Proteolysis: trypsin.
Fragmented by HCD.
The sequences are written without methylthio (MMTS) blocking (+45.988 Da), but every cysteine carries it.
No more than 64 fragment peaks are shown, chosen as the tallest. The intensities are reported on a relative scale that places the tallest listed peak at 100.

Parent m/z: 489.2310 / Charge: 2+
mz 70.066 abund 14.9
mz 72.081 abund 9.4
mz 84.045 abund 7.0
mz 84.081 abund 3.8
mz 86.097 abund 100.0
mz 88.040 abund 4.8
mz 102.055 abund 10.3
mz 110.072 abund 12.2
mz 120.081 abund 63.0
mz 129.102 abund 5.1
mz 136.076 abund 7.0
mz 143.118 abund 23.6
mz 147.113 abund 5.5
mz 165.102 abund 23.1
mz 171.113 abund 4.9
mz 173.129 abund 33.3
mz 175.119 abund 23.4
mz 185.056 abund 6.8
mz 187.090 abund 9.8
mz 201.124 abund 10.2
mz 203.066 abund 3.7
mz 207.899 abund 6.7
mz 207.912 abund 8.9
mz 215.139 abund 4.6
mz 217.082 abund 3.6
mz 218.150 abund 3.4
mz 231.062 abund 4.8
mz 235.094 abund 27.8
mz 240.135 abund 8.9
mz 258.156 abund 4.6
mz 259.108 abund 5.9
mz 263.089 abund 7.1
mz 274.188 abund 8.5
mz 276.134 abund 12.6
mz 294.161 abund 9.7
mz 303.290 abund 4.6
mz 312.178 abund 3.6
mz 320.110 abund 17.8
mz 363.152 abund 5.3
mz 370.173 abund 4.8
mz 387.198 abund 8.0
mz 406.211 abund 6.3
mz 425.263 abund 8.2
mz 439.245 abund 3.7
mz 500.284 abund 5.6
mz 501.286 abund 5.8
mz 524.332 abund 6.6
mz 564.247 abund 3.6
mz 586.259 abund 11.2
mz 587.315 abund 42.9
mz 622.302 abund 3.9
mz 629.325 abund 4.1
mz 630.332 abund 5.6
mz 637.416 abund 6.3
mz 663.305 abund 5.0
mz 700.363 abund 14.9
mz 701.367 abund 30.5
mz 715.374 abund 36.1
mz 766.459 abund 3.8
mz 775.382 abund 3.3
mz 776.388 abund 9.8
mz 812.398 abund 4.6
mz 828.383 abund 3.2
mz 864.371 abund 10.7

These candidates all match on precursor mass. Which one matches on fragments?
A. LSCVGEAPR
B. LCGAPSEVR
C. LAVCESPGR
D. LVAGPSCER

B
Matched b and y ions per candidate: 3 for A, 8 for B, 2 for C and 2 for D.

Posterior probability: 0.98
What each peak is: imm P = 70.066, imm V = 72.081, imm E-H2O = 84.045, imm L/I = 86.097, imm E = 102.055, y1 = 175.119, a2 = 235.094, b2 = 263.089, y2 = 274.188, y5^2+ = 294.161, b3 = 320.110, y5 = 587.315, y7 = 715.374, y8 = 864.371